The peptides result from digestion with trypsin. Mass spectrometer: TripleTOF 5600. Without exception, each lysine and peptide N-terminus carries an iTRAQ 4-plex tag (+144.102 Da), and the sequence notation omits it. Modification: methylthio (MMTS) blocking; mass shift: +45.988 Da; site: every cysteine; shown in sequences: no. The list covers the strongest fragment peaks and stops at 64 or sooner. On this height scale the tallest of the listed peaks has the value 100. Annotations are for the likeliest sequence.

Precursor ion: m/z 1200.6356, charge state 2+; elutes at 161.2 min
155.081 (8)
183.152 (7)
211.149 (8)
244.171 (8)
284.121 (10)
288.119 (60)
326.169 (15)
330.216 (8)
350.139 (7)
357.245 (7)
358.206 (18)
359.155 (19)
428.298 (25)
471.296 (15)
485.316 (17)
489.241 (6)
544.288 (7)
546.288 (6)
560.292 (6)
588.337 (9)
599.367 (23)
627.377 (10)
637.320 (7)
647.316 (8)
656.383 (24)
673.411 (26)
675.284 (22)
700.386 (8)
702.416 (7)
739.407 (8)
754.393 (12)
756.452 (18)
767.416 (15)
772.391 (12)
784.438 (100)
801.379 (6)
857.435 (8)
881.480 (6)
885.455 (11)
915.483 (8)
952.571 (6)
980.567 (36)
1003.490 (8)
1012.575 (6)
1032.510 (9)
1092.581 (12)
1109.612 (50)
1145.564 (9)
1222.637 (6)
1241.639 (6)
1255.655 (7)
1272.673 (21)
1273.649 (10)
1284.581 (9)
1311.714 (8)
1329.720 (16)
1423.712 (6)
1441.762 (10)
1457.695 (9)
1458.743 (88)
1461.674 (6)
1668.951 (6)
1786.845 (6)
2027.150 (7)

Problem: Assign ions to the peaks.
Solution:
y3 288.119
y4 359.155
b3 428.298
b4 485.316
b5 599.367
b6 656.383
b7 784.438
b8 881.480
b9 980.567
b10 1109.612
b11 1272.673
b13 1458.743
y12-H2O 1273.649
b7-NH3 767.416
b10-NH3 1092.581
b11-NH3 1255.655
a7 756.452
a9 952.571
int(PG) 155.081
int(GEP) 284.121
int(PVE) 326.169
int(PLFI) 471.296

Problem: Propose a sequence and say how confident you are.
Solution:
- VLAGNGQPVEYGEPLFIIAPGD - confident

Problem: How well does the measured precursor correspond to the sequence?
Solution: Against the calculated m/z of 1200.6320, the error is +3.0 ppm.

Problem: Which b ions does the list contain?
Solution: b3, b4, b5, b6, b7, b8, b9, b10, b11 and b13.

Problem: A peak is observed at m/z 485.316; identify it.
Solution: Identity of m/z 485.316: b4 - the first 4 residues (VLAG), charge 1+.

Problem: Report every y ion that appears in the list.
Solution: y3 and y4.